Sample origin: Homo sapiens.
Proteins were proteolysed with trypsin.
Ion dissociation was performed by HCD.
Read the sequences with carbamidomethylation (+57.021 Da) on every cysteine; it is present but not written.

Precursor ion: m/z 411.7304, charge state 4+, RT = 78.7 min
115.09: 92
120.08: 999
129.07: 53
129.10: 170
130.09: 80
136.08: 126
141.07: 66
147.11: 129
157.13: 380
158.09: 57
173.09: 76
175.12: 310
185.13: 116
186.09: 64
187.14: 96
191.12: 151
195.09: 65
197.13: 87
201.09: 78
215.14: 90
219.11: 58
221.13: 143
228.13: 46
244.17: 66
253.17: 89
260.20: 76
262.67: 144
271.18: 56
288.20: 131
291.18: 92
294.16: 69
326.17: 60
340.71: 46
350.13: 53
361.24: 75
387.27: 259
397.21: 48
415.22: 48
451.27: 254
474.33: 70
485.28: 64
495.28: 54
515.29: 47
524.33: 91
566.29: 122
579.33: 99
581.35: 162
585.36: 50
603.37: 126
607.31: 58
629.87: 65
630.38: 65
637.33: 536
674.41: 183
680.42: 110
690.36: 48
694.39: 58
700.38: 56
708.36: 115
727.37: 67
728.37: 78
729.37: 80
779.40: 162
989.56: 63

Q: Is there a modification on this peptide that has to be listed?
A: The answer is no.

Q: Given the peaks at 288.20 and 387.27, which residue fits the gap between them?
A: A residue mass of 99.07, that of valine (V), matches the observed gap of 99.07.

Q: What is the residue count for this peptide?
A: The peptide is 16 residues long.

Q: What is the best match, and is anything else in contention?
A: GGAAELRPPDVGHVLR, 0.99

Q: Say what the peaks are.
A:
ion	m/z
y1	175.12
y3	387.27
y5	581.35
y4++	262.67
y2	288.20
y6	680.42
y5++	291.18
y4	524.33
int VGH	294.16
y11++ M+1	630.38
y11++	629.87
b3	186.09
y9	989.56
y12++	694.39
a3	158.09
y2-NH3	271.18
y9++	495.28
y6++	340.71

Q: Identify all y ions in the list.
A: y1, y2, y3, y4, y5, y6, y9, y11 and y12.